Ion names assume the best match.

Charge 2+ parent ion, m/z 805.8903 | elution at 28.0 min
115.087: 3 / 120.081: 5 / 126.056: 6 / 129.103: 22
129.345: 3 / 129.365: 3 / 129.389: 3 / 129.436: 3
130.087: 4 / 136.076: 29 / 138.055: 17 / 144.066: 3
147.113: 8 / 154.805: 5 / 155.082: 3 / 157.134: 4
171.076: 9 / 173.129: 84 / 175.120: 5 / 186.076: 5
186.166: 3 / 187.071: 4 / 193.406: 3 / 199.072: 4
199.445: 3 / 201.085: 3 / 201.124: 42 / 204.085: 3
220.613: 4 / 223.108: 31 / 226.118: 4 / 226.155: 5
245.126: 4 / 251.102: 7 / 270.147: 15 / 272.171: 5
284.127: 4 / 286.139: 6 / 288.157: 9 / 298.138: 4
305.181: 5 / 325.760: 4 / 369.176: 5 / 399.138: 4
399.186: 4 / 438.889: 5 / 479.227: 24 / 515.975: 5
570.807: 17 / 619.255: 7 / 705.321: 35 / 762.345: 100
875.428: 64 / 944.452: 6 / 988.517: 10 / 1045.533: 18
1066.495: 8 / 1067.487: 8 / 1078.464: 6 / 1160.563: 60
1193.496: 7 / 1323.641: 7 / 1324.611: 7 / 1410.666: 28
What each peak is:
ion	m/z
y1	147.113
y3	305.181
y4	479.227
y6	705.321
y7	762.345
y8	875.428
y9	988.517
y10	1045.533
y11	1160.563
y12	1323.641
y13	1410.666
b2	201.124
b3	288.157
y1-H2O	129.103
y1-NH3	130.087
b3-H2O	270.147
a2	173.129
int GP	155.082
int SY-CO	223.108
int SY	251.102
int N(+0.98)GI	286.139
Imm-Y	136.076
Potential peptides:
  TVSYN(+0.98)GILGPEC(+71.04)GTK: secure
Modifications: deamidation on N5 and propionamide on C12
Elemental formula: C69H111N17O25S
Precursor error: +0.2 ppm
Share of listed intensity explained: 73%
Bond coverage: 11 of 14
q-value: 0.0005
Organism: Homo sapiens
Precursor neutral mass: 1609.766 Da
Residues the ladder does not order: T1-V2, P10-E11, G13-T14

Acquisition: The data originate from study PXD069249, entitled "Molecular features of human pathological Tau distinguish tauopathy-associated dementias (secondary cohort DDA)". Derived from Homo sapiens. Conditions of this sample: material: brain tissue, Brodmann area 39; extract: sarkosyl-insoluble fraction; clinical group: progressive supranuclear palsy. The digesting enzyme was trypsin. Spectra were recorded on Q Exactive HF using HCD fragmentation.